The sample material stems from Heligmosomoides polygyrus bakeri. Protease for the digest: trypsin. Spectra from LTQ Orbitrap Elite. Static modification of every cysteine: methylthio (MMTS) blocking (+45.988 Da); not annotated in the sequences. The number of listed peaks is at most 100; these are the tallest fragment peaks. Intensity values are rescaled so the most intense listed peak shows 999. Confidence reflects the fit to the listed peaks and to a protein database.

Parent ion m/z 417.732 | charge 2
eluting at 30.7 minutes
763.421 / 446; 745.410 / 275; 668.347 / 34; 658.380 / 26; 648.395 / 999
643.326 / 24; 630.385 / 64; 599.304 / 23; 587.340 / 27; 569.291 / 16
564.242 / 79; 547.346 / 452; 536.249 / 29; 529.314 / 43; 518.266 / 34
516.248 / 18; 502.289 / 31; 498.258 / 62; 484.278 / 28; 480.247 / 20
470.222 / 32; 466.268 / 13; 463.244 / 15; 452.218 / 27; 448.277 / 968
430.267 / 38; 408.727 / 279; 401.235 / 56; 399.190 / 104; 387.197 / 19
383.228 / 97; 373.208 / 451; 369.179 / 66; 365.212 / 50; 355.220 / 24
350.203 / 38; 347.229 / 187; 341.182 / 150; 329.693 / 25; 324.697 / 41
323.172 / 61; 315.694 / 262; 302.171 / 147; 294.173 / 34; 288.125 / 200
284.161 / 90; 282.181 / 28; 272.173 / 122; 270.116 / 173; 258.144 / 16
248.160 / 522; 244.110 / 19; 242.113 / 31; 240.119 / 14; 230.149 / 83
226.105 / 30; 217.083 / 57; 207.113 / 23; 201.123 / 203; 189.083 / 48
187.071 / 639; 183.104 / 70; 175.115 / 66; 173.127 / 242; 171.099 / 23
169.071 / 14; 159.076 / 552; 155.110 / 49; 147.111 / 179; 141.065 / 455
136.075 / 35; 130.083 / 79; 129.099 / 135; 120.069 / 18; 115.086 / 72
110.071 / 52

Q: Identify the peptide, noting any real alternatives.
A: ADTVTVTK - 99%

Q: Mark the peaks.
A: 648.395 -> y6, 448.277 -> y4, 187.071 -> b2, 159.076 -> a2, 248.160 -> y2, 547.346 -> y5, 373.208 -> y7-H2O 2+, 763.421 -> y7, 408.727 -> precursor-H2O 2+, 745.410 -> y7-H2O, 315.694 -> y6-H2O 2+, 173.127 -> internal-TV-CO, 201.123 -> internal-TV, 347.229 -> y3, 147.111 -> y1, 302.171 -> internal-TVT, 284.161 -> internal-TVT-H2O, 230.149 -> y2-H2O, 369.179 -> b4-H2O, 630.385 -> y6-H2O, 217.083 -> internal-DT, 324.697 -> y6 2+, 430.267 -> y4-H2O, 470.222 -> b5-H2O, 569.291 -> b6-H2O

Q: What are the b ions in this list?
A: b2.

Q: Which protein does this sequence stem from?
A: Peptidyl-prolyl cis-trans isomerase (HPBE_LOCUS18682, A0A183G9Q2), residues 19 to 26.

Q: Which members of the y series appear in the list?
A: y1, y2, y3, y4, y5, y6 and y7.

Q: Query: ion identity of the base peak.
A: The peak at m/z 648.395 is y6: the last 6 residues (TVTVTK), charge 1+.